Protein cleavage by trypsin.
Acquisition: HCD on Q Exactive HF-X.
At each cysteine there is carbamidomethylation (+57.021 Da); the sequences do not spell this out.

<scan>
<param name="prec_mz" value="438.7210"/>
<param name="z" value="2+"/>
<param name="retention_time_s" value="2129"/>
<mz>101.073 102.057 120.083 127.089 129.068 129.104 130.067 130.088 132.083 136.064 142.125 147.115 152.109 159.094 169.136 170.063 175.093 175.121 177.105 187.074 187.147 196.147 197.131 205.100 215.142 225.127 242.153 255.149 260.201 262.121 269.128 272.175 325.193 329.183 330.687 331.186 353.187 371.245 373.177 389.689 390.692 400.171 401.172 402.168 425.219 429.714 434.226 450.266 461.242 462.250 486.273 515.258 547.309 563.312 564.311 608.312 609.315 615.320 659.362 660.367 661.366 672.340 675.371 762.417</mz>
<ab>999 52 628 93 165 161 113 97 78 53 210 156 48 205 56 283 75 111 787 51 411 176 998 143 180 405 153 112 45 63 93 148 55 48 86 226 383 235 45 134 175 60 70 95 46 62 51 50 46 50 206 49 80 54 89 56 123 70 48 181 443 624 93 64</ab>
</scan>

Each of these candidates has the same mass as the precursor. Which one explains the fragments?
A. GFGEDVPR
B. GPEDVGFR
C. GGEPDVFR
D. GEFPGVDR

Answer: A
Matched b and y fragment ions: 8 for A, 1 for B, 1 for C and 2 for D.

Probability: 99%
Marked peaks: 102.057 (imm. E); 120.083 (imm. F); 175.121 (y1); 177.105 (a2); 205.100 (b2); 255.149 (y2-NH3); 262.121 (b3); 272.175 (y2); 371.245 (y3); 401.172 (int(GEDV)); 429.714 (precursor-H2O++); 486.273 (y4); 615.320 (y5); 672.340 (y6)